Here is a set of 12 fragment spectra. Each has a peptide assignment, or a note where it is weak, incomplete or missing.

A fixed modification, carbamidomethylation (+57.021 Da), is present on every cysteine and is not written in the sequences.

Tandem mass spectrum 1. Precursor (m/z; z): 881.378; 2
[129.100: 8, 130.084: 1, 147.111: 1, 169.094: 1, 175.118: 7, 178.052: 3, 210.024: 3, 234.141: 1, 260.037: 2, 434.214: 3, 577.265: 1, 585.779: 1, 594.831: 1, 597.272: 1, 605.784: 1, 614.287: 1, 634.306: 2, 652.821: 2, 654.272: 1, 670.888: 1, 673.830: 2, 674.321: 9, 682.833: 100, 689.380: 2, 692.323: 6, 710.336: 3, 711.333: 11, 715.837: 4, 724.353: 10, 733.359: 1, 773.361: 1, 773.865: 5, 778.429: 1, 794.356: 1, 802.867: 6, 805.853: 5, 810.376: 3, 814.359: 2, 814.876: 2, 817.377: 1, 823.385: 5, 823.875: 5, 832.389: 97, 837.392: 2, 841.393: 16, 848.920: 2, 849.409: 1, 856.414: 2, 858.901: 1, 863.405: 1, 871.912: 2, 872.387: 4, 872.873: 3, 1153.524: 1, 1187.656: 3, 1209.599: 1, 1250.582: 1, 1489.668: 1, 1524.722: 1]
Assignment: SET[Phospho]PPHWRQEMQR
P(correct): 0.70
Runners-up: S[Phospho]ETPPHWRQEMQR, probability 0.25
The doubt is over which residue is modified.
Taxon: Mus musculus
Fragment annotation (top candidate): 175.12 (y(1)), 434.21 (y(3)), 577.27 (y(8)-NH3²⁺), 585.78 (y(8)²⁺), 634.31 (y(9)²⁺), 673.83 (y(10)-H2O²⁺), 674.32 (y(10)-NH3²⁺), 682.83 (y(10)²⁺), 724.35 (y(11)-H3PO4²⁺), 817.38 (b(7)-H3PO4), 832.39 (prec-H3PO4²⁺), 872.39 (prec-H2O²⁺), 872.87 (prec-NH3²⁺), 1153.52 (y(8)-NH3), 1250.58 (y(9)-NH3), 1489.67 (b(12)-H3PO4)

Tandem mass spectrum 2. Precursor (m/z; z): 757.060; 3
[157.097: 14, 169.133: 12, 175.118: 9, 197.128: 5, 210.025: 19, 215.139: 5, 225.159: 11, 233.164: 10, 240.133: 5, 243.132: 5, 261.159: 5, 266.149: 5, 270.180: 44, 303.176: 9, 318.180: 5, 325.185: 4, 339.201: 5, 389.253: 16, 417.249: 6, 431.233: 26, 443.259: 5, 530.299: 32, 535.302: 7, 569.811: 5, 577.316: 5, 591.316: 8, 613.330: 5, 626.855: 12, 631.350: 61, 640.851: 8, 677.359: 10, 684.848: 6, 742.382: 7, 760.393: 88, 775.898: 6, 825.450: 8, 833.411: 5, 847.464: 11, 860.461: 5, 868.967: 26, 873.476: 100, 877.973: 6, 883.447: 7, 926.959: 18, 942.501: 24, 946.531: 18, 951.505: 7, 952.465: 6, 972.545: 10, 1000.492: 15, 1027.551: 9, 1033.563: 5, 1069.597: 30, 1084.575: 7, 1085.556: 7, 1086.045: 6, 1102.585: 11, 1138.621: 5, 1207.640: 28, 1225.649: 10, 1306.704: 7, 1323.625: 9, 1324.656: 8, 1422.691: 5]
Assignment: VGLFSSQKVSS[Phospho]PVLETVQQR
P(correct): 0.99
Runners-up: nothing close
Modified residues: phosphorylation on S11
Elemental formula: C96H162N27O34P
Monoisotopic mass: 2268.1515 Da
Explained intensity: 73%
Taxon: Mus musculus
Fragment annotation: 157.10 (b(2)), 169.13 (internal-PV-CO), 175.12 (y(1)), 197.13 (internal-PV), 215.14 (internal-LE-CO), 233.16 (internal-LF-CO), 243.13 (internal-LE), 261.16 (internal-LF), 270.18 (b(3)), 303.18 (y(2)), 318.18 (internal-GLF), 389.25 (a(4)), 417.25 (b(4)), 431.23 (y(3)), 443.26 (internal-SQKV), 530.30 (y(4)), 535.30 (y(9)²⁺), 569.81 (y(10)-H3PO4²⁺), 591.32 (b(6)), 631.35 (y(5)), 742.38 (y(6)-H2O), 760.39 (y(6)), 775.90 (y(13)²⁺), 847.46 (b(8)), 873.48 (y(7)), 877.97 (y(16)-H3PO4²⁺), 883.45 (y(15)²⁺), 926.96 (y(16)²⁺), 946.53 (b(9)), 951.51 (y(17)-H3PO4²⁺), 972.55 (y(8)), 1000.49 (y(17)²⁺), 1033.56 (b(10)), 1069.60 (y(9)), 1102.59 (b(11)-H3PO4), 1138.62 (y(10)-H3PO4), 1225.65 (y(11)-H3PO4), 1323.63 (y(11)), 1422.69 (y(12))

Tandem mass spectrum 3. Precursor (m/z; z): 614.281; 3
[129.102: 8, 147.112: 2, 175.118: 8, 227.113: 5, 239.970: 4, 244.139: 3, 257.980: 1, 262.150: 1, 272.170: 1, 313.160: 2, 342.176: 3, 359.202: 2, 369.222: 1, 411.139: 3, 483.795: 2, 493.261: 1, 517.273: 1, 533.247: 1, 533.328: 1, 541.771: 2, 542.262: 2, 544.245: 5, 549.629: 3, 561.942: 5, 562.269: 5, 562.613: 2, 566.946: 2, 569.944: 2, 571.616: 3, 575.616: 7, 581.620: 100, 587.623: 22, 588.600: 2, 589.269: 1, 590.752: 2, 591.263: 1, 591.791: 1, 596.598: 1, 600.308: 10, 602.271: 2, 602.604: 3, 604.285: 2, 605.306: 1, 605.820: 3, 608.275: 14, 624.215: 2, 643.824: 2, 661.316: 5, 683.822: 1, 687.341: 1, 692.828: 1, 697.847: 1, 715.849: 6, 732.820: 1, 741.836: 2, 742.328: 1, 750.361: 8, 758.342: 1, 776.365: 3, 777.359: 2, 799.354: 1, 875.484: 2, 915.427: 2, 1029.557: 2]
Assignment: SRS[Phospho]GSSPGLRDGSGTPSR
P(correct): 0.98
Runners-up: nothing close
Modified residues: phosphorylation on S3
Elemental formula: C68H118N27O31P
Monoisotopic mass: 1839.8225 Da
Explained intensity: 67%
Taxon: Mus musculus
Fragment annotation: 175.12 (y(1)), 227.11 (b(2)-NH3), 244.14 (b(2)), 262.15 (y(2)), 313.16 (b(3)-H3PO4), 342.18 (y(3)-NH3), 359.20 (y(3)), 411.14 (b(3)), 517.27 (y(5)), 533.25 (b(10)²⁺), 541.77 (b(11)-H3PO4²⁺), 544.25 (b(6)-H3PO4), 581.62 (prec-H3PO4³⁺), 590.75 (b(11)²⁺), 591.26 (b(11)²⁺ isotope), 591.79 (y(12)-NH3²⁺), 600.31 (y(12)²⁺), 608.28 (prec-H2O³⁺), 624.22 (b(6)-H2O), 643.82 (y(13)²⁺), 661.32 (y(7)), 687.34 (y(14)²⁺), 692.83 (b(15)-H3PO4²⁺), 715.85 (y(15)²⁺), 732.82 (b(15)-H2O²⁺), 750.36 (y(16)-H3PO4²⁺), 758.34 (y(8)-H2O), 776.37 (y(8)), 777.36 (y(8) isotope), 799.35 (y(16)²⁺), 915.43 (y(9)-NH3)

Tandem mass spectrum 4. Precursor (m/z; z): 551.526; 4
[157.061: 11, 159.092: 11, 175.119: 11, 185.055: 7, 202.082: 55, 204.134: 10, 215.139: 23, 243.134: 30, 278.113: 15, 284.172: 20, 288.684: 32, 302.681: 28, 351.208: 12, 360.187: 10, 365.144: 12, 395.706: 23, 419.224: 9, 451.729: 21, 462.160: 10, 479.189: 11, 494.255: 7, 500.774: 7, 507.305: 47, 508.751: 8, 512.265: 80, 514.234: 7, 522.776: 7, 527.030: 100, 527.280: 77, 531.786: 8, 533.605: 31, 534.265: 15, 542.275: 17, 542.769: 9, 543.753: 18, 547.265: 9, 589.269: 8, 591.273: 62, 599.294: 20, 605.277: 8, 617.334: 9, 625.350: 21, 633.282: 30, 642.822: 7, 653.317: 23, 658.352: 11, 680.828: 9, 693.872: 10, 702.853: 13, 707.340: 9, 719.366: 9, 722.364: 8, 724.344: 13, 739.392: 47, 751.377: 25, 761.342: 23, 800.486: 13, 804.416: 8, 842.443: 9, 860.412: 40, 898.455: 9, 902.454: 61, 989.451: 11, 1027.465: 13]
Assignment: APRIS[Phospho]PPVKEEEAKGDNTGK
P(correct): 0.99
Runners-up: nothing close
Modified residues: phosphorylation on S5
Elemental formula: C90H152N27O35P
Monoisotopic mass: 2202.0682 Da
Explained intensity: 41%
Taxon: Mus musculus
Fragment annotation: 204.13 (y(2)), 302.68 (b(6)-H3PO4²⁺), 351.21 (b(7)-H3PO4²⁺), 360.19 (y(7)²⁺), 395.71 (y(8)²⁺), 419.22 (y(4)), 507.31 (b(5)-H3PO4), 527.03 (prec-H3PO4⁴⁺), 527.28 (prec-H3PO4⁴⁺ isotope), 533.61 (y(15)³⁺), 547.27 (prec-NH3⁴⁺), 589.27 (y(11)²⁺), 591.27 (y(6)), 605.28 (b(5)), 642.82 (b(11)²⁺), 653.32 (y(12)²⁺), 658.35 (b(12)-H3PO4²⁺), 693.87 (b(13)-H3PO4²⁺), 702.85 (y(13)²⁺), 707.34 (b(12)²⁺), 719.37 (y(7)), 751.38 (y(14)²⁺), 898.46 (b(8))

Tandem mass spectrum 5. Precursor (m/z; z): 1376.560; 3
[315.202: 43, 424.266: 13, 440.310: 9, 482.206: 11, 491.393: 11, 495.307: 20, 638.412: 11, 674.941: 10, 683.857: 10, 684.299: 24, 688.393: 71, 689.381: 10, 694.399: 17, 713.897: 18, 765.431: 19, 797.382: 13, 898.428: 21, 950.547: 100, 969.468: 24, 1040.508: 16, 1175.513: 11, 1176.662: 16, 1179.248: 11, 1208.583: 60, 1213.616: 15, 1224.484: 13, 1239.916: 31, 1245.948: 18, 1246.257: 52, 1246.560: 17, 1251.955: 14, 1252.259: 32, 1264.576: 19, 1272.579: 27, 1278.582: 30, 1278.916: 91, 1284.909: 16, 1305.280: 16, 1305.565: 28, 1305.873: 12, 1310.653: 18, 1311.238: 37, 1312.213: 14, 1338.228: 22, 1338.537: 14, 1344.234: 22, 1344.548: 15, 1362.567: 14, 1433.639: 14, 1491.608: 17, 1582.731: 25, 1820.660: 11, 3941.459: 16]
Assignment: unknown

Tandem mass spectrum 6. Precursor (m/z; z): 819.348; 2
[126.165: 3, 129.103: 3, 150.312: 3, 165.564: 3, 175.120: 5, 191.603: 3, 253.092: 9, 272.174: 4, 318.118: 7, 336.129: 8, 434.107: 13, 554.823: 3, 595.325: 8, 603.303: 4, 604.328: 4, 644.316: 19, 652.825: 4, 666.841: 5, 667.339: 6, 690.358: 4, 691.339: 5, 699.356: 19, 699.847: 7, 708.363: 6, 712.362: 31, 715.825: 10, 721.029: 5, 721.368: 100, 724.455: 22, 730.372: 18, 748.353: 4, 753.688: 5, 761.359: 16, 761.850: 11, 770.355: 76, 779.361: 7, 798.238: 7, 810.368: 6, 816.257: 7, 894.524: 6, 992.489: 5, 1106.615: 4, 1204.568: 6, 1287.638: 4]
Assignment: no confident match

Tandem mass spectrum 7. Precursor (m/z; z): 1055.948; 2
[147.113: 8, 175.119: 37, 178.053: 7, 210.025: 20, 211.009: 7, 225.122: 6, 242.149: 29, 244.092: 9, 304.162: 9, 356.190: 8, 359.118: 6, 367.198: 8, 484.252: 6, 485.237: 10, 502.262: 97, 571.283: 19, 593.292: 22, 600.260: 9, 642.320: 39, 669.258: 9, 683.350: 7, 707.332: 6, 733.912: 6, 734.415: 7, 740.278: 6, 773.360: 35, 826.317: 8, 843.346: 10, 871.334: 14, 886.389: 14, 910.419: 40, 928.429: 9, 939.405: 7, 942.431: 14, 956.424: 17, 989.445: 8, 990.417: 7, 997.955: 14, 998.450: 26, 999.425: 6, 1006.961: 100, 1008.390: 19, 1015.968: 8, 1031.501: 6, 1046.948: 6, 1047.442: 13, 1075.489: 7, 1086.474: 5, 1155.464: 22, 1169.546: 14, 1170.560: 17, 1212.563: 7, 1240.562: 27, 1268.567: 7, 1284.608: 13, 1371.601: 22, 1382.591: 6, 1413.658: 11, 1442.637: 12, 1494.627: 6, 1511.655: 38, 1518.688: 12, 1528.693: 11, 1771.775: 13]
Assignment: LQNEDENIFHMAS[Phospho]PTER
P(correct): 0.99
Runners-up: nothing close
Modified residues: phosphorylation on S13
Elemental formula: C85H132N25O34PS
Monoisotopic mass: 2109.8827 Da
Explained intensity: 79%
Taxon: Mus musculus
Fragment annotation: 175.12 (y(1)), 225.12 (b(2)-NH3), 242.15 (b(2)), 244.09 (internal-NE), 304.16 (y(2)), 356.19 (b(3)), 359.12 (internal-NED), 484.25 (y(4)-H2O), 485.24 (b(4)), 502.26 (y(4)), 571.28 (y(5)-H3PO4), 600.26 (b(5)), 642.32 (y(6)-H3PO4), 669.26 (y(5)), 707.33 (y(12)-H3PO4²⁺), 773.36 (y(7)-H3PO4), 826.32 (b(7)-NH3), 843.35 (b(7)), 871.33 (y(7)), 886.39 (y(15)-H3PO4²⁺), 910.42 (y(8)-H3PO4), 928.43 (a(8)), 939.41 (b(8)-NH3), 956.42 (b(8)), 1006.96 (prec-H3PO4²⁺), 1008.39 (y(8)), 1046.95 (prec-H2O²⁺), 1047.44 (prec-NH3²⁺), 1086.47 (b(9)-NH3), 1155.46 (y(9)), 1170.56 (y(10)-H3PO4), 1212.56 (a(10)), 1240.56 (b(10)), 1268.57 (y(10)), 1284.61 (y(11)-H3PO4), 1371.60 (b(11)), 1382.59 (y(11)), 1413.66 (y(12)-H3PO4), 1442.64 (b(12)), 1494.63 (y(12)-NH3), 1511.66 (y(12)), 1528.69 (y(13)-H3PO4), 1771.78 (y(15)-H3PO4)

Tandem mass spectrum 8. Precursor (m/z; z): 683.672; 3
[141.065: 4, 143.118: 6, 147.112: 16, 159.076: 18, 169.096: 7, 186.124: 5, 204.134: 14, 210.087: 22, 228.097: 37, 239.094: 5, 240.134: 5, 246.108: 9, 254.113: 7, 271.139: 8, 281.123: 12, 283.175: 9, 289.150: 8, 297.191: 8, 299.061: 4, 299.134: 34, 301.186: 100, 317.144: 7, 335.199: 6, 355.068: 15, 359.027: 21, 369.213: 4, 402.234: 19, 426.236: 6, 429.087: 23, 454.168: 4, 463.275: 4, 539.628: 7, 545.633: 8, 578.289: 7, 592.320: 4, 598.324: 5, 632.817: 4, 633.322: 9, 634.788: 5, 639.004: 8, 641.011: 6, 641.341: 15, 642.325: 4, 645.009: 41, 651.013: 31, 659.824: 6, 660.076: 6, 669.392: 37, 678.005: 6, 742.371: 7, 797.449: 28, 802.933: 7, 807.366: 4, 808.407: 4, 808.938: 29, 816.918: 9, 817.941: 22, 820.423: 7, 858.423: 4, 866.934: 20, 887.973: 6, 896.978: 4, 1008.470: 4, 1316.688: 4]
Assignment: GTSAPAKES[Phospho]SQKGAPAVTPGK
P(correct): 0.50
Runners-up: GTSAPAKESS[Phospho]QKGAPAVTPGK, probability 0.45
The doubt is over which residue is modified.
Taxon: Mus musculus
Fragment annotation (top candidate): 141.07 (b(2)-H2O), 147.11 (y(1)), 159.08 (b(2)), 169.10 (internal-AP), 186.12 (y(2)-H2O), 204.13 (y(2)), 228.10 (b(3)-H2O), 240.13 (internal-APA), 246.11 (b(3)), 283.18 (y(3)-H2O), 289.15 (a(4)), 297.19 (internal-PAK), 299.13 (b(4)-H2O), 301.19 (y(3)), 317.14 (b(4)), 335.20 (y(7)²⁺), 369.21 (internal-PAVT), 402.23 (y(4)), 426.24 (internal-PAKE), 463.28 (y(10)²⁺), 651.01 (prec-H3PO4³⁺), 669.39 (y(7)), 742.37 (b(8)), 797.45 (y(9)), 817.94 (y(17)-H3PO4²⁺), 858.42 (y(17)-NH3²⁺), 866.93 (y(17)²⁺), 896.98 (y(19)-H3PO4²⁺)

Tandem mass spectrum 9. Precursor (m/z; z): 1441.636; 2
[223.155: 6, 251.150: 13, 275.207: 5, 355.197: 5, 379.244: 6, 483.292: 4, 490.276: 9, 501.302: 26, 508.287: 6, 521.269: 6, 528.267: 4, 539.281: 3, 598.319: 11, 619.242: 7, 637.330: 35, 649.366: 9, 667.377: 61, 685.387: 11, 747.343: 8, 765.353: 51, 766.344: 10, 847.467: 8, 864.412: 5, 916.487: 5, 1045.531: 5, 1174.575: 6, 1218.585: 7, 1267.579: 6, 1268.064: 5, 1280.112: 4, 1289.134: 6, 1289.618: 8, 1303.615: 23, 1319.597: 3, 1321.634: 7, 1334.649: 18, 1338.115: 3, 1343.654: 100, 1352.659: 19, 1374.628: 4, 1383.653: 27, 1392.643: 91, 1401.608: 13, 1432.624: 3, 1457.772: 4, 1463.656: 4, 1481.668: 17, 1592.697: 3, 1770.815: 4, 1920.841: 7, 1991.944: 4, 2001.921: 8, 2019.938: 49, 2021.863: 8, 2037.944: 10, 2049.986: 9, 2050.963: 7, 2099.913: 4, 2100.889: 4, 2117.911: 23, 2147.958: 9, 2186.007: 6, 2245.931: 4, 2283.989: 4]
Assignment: HIKEEPLS[Phospho]EEEPCTSTAVPS[Phospho]PEKK
P(correct): 0.99
Runners-up: nothing close
Modified residues: phosphorylation on S8 and phosphorylation on S20
Elemental formula: C116H190N30O49P2S
Monoisotopic mass: 2881.2494 Da
Explained intensity: 62%
Taxon: Mus musculus
Fragment annotation: 223.16 (a(2)), 251.15 (b(2)), 275.21 (y(2)), 355.20 (internal-PEK), 379.24 (b(3)), 483.29 (y(4)-H2O), 490.28 (b(4)-H2O), 501.30 (y(4)), 508.29 (b(4)), 619.24 (internal-PS[Phospho]PEK), 637.33 (b(5)), 667.38 (y(6)-H3PO4), 747.34 (y(6)-H2O), 765.35 (y(6)), 766.34 (y(6) isotope), 847.47 (b(7)), 916.49 (b(8)-H3PO4), 1045.53 (b(9)-H3PO4), 1174.58 (b(10)-H3PO4), 1267.58 (y(22)-H3PO4²⁺), 1268.06 (y(22)-H3PO4²⁺ isotope), 1303.62 (b(11)-H3PO4), 1319.60 (b(23)-H3PO4²⁺), 1392.64 (prec-H3PO4²⁺), 1432.62 (prec-H2O²⁺), 1463.66 (y(13)-H2O), 1481.67 (y(13)), 1592.70 (y(14)-H2O), 1770.82 (y(16)-H3PO4), 2019.94 (b(18)-H3PO4), 2099.91 (b(18)-H2O), 2100.89 (b(18)-NH3), 2117.91 (b(18)), 2147.96 (y(19)-H3PO4), 2245.93 (y(19)), 2283.99 (b(20)-H3PO4)

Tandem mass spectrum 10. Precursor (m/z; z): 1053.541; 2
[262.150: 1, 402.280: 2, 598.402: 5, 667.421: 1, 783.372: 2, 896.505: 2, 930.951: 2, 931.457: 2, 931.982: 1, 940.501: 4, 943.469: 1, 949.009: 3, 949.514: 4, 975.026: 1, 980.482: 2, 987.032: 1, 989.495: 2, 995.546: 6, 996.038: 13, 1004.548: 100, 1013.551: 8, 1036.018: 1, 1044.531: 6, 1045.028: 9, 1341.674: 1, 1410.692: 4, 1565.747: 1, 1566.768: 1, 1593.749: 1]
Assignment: unidentified

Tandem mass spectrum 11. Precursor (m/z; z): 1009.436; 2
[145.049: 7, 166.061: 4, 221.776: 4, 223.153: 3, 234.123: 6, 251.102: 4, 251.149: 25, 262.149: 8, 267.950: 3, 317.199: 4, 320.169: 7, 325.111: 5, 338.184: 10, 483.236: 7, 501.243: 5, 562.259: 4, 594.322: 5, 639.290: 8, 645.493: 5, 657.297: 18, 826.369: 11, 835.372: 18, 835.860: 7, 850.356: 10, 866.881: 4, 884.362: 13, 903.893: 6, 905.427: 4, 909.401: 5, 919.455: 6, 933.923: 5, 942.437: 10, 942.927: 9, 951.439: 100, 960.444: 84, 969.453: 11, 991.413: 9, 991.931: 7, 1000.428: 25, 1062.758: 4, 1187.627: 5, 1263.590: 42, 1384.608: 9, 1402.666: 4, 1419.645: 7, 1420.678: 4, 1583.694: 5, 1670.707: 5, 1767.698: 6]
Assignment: LHSYSS[Phospho]PSTKNSSGGGESR
P(correct): 0.95
Runners-up: nothing close
Modified residues: phosphorylation on S6
Elemental formula: C78H125N26O35P
Monoisotopic mass: 2016.8538 Da
Explained intensity: 55%
Taxon: Mus musculus
Fragment annotation: 223.15 (a(2)), 251.10 (internal-SY), 251.15 (b(2)), 262.15 (y(2)), 320.17 (b(3)-H2O), 338.18 (b(3)), 483.24 (b(4)-H2O), 501.24 (b(4)), 562.26 (y(6)), 657.30 (b(6)-H3PO4), 835.37 (y(17)-H3PO4²⁺), 835.86 (y(17)-H3PO4²⁺ isotope), 850.36 (y(9)), 884.36 (y(17)²⁺), 903.89 (y(18)-H3PO4²⁺), 942.44 (b(9)-H3PO4), 960.44 (prec-H3PO4²⁺), 1000.43 (prec-H2O²⁺), 1263.59 (y(13)), 1419.65 (y(15)-H3PO4), 1767.70 (y(17))

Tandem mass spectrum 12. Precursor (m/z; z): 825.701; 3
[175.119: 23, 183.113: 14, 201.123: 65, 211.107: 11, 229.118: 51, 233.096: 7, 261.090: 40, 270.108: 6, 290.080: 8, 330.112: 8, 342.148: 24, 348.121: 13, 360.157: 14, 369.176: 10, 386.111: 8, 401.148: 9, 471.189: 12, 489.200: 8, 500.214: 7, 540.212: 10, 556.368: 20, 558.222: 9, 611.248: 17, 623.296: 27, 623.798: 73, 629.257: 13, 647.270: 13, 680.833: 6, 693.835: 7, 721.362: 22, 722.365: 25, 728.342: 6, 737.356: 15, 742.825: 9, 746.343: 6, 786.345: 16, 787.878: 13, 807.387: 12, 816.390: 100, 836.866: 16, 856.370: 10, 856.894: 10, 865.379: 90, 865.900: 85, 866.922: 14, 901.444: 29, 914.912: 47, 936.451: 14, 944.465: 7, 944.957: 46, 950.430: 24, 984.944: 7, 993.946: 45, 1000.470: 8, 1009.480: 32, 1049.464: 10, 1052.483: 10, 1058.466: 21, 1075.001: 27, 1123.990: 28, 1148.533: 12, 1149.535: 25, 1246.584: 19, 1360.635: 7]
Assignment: EVMESAVGTSSGSGQSEES[Phospho]PRKR
P(correct): 0.65
Runners-up: EVMESAVGTSS[Phospho]GSGQSEESPRKR, probability 0.15; EVMESAVGTSSGSGQS[Phospho]EESPRKR, probability 0.10; EVMESAVGTSSGS[Phospho]GQSEESPRKR, probability 0.05
The doubt is over which residue is modified.
Taxon: Mus musculus
Fragment annotation (top candidate): 175.12 (y(1)), 201.12 (a(2)), 211.11 (b(2)-H2O), 229.12 (b(2)), 233.10 (internal-ME-CO), 261.09 (internal-ME), 330.11 (internal-MES-H2O), 342.15 (b(3)-H2O), 348.12 (internal-MES), 360.16 (b(3)), 471.19 (b(4)-H2O), 489.20 (b(4)), 556.37 (y(4)), 558.22 (b(5)-H2O), 629.26 (b(6)-H2O), 647.27 (b(6)), 693.84 (y(13)-H3PO4²⁺), 737.36 (y(14)-H3PO4²⁺), 742.83 (y(13)²⁺), 746.34 (b(7)), 786.35 (y(14)²⁺), 787.88 (y(15)-H3PO4²⁺), 816.39 (y(16)-H3PO4²⁺), 836.87 (y(15)²⁺), 856.37 (y(16)-H2O²⁺), 865.38 (y(16)²⁺), 901.44 (y(18)-H3PO4²⁺), 914.91 (y(17)²⁺), 944.96 (y(19)-H3PO4²⁺), 950.43 (y(18)²⁺), 984.94 (y(19)-H2O²⁺), 993.95 (y(19)²⁺), 1009.48 (y(20)-H3PO4²⁺), 1049.46 (y(20)-H2O²⁺), 1058.47 (y(20)²⁺), 1075.00 (y(21)-H3PO4²⁺), 1123.99 (y(21)²⁺)

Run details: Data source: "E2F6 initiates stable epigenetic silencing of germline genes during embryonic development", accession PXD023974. The specimen is from Mus musculus. The measurements were made on Q Exactive Plus.